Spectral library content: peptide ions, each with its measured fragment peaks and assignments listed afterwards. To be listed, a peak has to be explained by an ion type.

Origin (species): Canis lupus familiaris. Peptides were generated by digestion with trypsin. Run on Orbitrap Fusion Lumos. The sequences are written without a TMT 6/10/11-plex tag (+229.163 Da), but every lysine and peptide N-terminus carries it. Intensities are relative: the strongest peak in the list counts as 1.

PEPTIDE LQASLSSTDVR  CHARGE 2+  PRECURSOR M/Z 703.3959
158.092 0.05 [y1-NH3]
175.119 0.22 [y1]
230.170 0.42 [intact tag]
257.161 0.06 [y2-NH3]
274.188 1.00 [y2]
315.259 0.14 [a1]
343.255 0.17 [b1]
471.314 0.15 [b2]
542.351 0.11 [b3]
601.388 0.03 [a4]
629.385 0.12 [b4]
714.477 0.04 [a5]
742.467 0.07 [b5]
829.503 0.04 [b6]
864.442 0.03 [y8]
935.487 0.04 [y9]
1046.527 0.03 [y10-NH3]
1063.541 0.03 [y10]
1132.613 0.13 [b9]
ID confidence: 99%

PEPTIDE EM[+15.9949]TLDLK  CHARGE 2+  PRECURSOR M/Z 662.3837
230.171 0.56 [intact tag]
331.219 0.07 [a1]
359.213 0.05 [b1]
376.276 0.27 [y1]
489.361 0.21 [y2]
543.298 0.03 [b3-CH4SO]
587.367 0.07 [y3-NH3]
604.388 0.04 [y3]
630.386 1.00 [prec-CH4SO^2]
717.472 0.05 [y4]
771.412 0.14 [b5-CH4SO]
835.407 0.04 [b5]
901.558 0.04 [y6-CH4SO]
ID confidence: 99%